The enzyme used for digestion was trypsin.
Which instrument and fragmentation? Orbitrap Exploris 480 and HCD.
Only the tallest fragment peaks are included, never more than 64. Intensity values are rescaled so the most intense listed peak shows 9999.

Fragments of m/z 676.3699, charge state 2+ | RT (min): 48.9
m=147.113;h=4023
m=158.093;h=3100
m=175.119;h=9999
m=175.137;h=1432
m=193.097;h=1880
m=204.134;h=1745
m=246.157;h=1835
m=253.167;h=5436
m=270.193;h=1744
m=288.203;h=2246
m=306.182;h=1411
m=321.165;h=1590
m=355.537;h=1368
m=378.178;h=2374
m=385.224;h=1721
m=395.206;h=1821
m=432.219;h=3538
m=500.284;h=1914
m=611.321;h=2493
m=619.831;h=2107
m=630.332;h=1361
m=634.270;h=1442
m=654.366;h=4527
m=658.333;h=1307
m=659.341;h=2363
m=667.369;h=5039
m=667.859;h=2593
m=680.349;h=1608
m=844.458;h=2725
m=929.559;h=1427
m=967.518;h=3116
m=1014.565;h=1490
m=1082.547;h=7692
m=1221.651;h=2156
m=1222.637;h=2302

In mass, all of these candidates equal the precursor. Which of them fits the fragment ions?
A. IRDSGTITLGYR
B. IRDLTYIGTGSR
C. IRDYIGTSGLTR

IRDSGTITLGYR, listed as A. Matched b and y ions: 10 for A, 6 for B and 6 for C.

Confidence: confident
Annotated peaks:
mz,ion
158.093,y1-NH3
175.119,y1
253.167,b2-NH3
270.193,b2
378.178,y3-NH3
385.224,b3
395.206,y3
611.321,y11-NH3(2+)
619.831,y11(2+)
630.332,b6
667.369,p-H2O(2+)
667.859,p-NH3(2+)
844.458,b8
967.518,y9
1014.565,b10
1082.547,y10
1221.651,y11-NH3